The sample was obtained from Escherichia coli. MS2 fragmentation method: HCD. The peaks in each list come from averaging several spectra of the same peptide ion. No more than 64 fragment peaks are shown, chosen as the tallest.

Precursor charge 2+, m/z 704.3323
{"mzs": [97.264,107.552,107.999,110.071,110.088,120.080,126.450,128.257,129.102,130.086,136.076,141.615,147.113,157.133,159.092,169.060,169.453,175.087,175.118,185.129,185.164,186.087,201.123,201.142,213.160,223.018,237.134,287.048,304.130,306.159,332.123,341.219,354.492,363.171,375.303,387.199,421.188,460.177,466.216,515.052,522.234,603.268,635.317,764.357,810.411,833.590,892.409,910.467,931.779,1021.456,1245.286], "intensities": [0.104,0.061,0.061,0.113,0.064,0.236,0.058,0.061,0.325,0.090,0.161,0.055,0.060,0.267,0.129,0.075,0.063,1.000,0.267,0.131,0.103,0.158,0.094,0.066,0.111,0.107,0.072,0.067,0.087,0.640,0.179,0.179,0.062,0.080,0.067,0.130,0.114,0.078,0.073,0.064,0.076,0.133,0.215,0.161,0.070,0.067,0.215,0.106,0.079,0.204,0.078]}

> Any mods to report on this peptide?
Yes, it carries oxidation on I2.

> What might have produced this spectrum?
AI[Oxidation]WEQELTDMR
Estimated confidence: 0.99

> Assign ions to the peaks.
306.159 y2 | 175.118 y1 | 892.409 y7 | 635.317 y5 | 1021.456 y8 | 764.357 y6 | 387.199 b3 | 159.092 W immonium | 421.188 y3 | 201.123 b2 | 522.234 y4

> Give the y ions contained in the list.
y1, y2, y3, y4, y5, y6, y7 and y8.

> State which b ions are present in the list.
b2 and b3.

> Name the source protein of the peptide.
Aspartate aminotransferase (aspC, P00509), residues 305 to 315.

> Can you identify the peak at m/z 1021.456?
mz=1021.456; ion=y8; description=the last 8 residues (EQELTDMR), charge 1+